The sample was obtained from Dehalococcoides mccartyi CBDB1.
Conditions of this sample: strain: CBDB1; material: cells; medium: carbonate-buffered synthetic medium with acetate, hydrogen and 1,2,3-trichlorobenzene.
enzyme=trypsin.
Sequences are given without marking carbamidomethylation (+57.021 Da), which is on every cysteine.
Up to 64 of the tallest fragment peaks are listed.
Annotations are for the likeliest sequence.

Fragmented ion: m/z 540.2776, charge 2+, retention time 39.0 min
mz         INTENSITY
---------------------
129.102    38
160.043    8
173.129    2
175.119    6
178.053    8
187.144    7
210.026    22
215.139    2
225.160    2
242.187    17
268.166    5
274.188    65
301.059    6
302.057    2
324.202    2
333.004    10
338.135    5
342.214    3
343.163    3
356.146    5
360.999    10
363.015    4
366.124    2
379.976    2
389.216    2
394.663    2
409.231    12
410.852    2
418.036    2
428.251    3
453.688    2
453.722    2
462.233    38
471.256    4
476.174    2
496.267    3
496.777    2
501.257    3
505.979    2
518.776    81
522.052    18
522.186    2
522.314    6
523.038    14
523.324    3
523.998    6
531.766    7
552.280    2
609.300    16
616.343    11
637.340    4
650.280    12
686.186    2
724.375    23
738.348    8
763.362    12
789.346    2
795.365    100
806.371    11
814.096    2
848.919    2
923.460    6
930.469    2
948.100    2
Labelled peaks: 175.12 -> y1; 274.19 -> y2; 389.22 -> y3; 552.28 -> y4; 609.30 -> y5; 738.35 -> y6; 795.37 -> y7; 923.46 -> y8; 462.23 -> y8++; 342.21 -> b3; 471.26 -> b4; 806.37 -> b7; 453.72 -> y8-NH3++; 268.17 -> b2-NH3; 324.20 -> b3-H2O; 789.35 -> b7-NH3; 129.10 -> a1; 531.77 -> precursor-NH3++
Interpretation: (+43.01)-LKGEGYDVR
Probability: 0.85
Other possibilities: other, 0.15
Monoisotopic mass: 1078.5407 Da
Mass error: -0.1 ppm
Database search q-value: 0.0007
Order taken from the database: none